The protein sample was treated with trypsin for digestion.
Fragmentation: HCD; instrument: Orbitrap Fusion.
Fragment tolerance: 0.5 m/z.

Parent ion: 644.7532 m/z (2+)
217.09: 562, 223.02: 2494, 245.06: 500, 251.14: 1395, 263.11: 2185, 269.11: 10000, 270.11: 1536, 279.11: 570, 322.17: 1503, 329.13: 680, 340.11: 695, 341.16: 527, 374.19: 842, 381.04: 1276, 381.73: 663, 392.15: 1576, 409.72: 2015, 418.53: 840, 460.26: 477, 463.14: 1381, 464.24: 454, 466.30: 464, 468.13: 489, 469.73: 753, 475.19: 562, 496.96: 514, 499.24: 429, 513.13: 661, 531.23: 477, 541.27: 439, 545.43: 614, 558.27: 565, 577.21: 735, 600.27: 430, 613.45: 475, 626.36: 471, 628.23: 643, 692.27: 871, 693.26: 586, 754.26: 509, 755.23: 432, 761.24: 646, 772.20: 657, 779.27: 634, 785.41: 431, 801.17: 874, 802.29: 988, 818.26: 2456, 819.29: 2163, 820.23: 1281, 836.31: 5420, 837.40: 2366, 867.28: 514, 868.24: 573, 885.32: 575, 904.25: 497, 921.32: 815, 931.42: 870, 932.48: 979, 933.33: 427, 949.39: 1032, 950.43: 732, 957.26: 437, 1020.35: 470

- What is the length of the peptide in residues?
  12 residues in total.

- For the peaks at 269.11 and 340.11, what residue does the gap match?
  A gap of 71.00 fits alanine (A), residue mass 71.04.

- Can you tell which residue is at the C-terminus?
  Tyrosine, i.e. Y.

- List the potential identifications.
  M[+15.9949]DEANDSGLASY
Match confidence: 99%

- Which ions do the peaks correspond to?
  b2-H2O+: 245.06
y2-H2O+: 251.14
b2+: 263.11
y2+: 269.11
y3-H2O+: 322.17
y3+: 340.11
b3-H2O+: 374.19
b3+: 392.15
b4+: 463.14
b4+ isotope: 464.24
b5+: 577.21
b6+: 692.27
b7-H2O+: 761.24
b7+: 779.27
b8-H2O+: 818.26
b8+: 836.31
b8+ isotope: 837.40
b9-H2O+: 931.42
b9+: 949.39
b9+ isotope: 950.43
b10+: 1020.35

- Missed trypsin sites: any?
  No, none.

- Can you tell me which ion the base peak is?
  What appears at m/z 269.11 is y2+, namely the last 2 residues (SY), charge 1+.